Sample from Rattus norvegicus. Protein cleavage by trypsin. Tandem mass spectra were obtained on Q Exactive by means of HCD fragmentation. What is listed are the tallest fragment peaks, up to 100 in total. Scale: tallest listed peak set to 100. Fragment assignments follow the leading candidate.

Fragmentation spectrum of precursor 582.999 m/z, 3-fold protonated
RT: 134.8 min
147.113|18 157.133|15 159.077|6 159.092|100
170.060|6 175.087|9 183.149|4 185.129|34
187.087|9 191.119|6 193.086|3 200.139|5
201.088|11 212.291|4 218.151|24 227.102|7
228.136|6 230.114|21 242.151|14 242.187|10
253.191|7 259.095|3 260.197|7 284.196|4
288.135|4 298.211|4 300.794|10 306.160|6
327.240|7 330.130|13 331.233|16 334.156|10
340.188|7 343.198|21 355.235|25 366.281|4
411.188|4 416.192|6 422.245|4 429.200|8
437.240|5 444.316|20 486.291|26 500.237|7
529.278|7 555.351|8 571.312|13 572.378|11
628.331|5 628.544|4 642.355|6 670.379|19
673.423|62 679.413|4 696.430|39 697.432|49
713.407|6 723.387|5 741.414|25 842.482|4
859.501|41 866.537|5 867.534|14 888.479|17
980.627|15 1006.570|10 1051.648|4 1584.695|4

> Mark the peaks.
* 147.113 = y1 +K
* 218.151 = y2 +A
* 331.233 = y3 +L
* 444.316 = y4 +L
* 572.378 = y5 +Q
* 673.423 = y6 +T
* 859.501 = y7 +W
* 1006.570 = y8 +F
* 242.187 = b2 +LK
* 571.312 = b5 +AEE
* 670.379 = b6 +V
* 741.414 = b7 +A
* 888.479 = b8 +F
* 200.139 = y2-18
* 555.351 = y5-17
* 842.482 = y7-17
* 529.278 = b9-17^2
* 201.088 = int(AE)
* 230.114 = int(TQ)
* 242.151 = int(QL)
* 288.135 = int(WT)
* 306.160 = int(FW-28)
* 330.130 = int(AEE)
* 334.156 = int(FW)
* 343.198 = int(TQL)
* 416.192 = int(WTQ)
* 429.200 = int(AEEV)
* 159.092 = W immonium

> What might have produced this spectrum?
#1 LKAEEVAFWTQLLAK | confident
Probable second peptide in the scan: IALGIPLPEIK (2+), giving b2 185.129, y2 260.197, b3 298.211, b4 355.235, y4 486.291, y6 696.430, y8 866.537